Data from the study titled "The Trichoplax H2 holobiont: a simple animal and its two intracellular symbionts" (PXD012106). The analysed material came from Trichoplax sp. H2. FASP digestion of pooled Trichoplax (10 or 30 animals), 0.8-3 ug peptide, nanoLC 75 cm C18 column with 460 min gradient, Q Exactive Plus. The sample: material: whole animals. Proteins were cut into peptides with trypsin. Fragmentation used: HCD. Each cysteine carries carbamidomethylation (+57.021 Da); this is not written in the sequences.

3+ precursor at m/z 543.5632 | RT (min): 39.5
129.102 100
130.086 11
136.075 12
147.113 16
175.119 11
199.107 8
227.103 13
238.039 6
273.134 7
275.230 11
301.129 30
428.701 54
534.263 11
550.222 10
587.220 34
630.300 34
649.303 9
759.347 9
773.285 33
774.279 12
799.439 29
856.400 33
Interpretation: HYGNDADPESHCVK
Certainty: 0.90
Mods: only the fixed ones | Elemental formula: C67H97N21O25S | Calculated mass: 1627.6685 Da | Share of listed intensity explained: 80% | Bond coverage: 6 of 13 | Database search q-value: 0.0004 | Protein match: Phospholipid/glycerol acyltransferase domain-containing protein (TRIADDRAFT_57210, B3RYT7) | Residues the ladder does not order: H1-Y2, G3-D5, A6-D7, S10-V13
Fragment annotation: {"129.102": "y1-18", "428.701": "y7^2", "587.220": "b5", "630.300": "y5", "773.285": "b7", "856.400": "y7", "301.129": "b2", "147.113": "y1", "227.103": "internal PE", "136.075": "Y immonium", "130.086": "y1-17", "759.347": "y6", "199.107": "internal PE-28", "273.134": "a2"}